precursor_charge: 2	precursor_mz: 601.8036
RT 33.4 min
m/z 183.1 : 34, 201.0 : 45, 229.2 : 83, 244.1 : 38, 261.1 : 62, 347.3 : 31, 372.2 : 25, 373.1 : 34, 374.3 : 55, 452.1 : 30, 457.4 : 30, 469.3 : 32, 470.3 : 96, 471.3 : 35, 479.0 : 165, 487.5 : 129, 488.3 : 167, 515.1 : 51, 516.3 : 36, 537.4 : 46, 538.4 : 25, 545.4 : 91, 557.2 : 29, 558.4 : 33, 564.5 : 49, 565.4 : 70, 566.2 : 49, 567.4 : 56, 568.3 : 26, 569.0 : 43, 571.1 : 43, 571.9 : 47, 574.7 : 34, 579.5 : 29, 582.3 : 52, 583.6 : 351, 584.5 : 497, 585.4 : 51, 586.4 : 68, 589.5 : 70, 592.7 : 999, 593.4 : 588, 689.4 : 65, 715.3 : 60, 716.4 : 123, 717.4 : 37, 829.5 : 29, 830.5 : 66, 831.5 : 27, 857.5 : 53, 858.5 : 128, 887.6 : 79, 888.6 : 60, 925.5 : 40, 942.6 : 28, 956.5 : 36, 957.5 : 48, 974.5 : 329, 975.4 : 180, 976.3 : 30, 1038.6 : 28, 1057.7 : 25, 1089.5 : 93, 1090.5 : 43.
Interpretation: IDSGNIDNINK
Probability: 0.99
Modifications: none
Mass error: -1.0 ppm
Explained intensity: 50%
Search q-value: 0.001
Precursor neutral mass: 1201.593 Da
Stretches of unproven order: I6-D7, N10-K11
Peak annotations: 229.2 = b2, 244.1 = y2-NH3, 261.1 = y2, 373.1 = b4, 374.3 = y3, 469.3 = b5-H2O, 470.3 = y4-H2O or b5-NH3, 479.0 = y9-H2O^2+, 488.3 = y4, 545.4 = y10^2+, 582.3 = b6-H2O, 592.7 = parent-H2O^2+, 715.3 = b7, 716.4 = y6, 717.4 = y6 M+1, 829.5 = b8, 830.5 = y7, 831.5 = y7 M+1, 887.6 = y8, 925.5 = b9-NH3, 942.6 = b9, 956.5 = y9-H2O, 957.5 = y9-NH3, 974.5 = y9, 975.4 = y9 M+1, 1089.5 = y10, 1090.5 = y10 M+1

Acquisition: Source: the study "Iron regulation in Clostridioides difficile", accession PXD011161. The sample is from Clostridioides difficile 050-P50-2011. The sample: material: cells (cytoplasmic proteome); genotype: wild type; treatment: low iron; dose: 0.2 µM iron; time: exponential growth phase; medium: Clostridium difficile minimal medium (CDMM). Enzyme: trypsin. MS instrument: LTQ Orbitrap Elite | fragmentation: CID. MS2 resolution: low (0.5 m/z tolerance).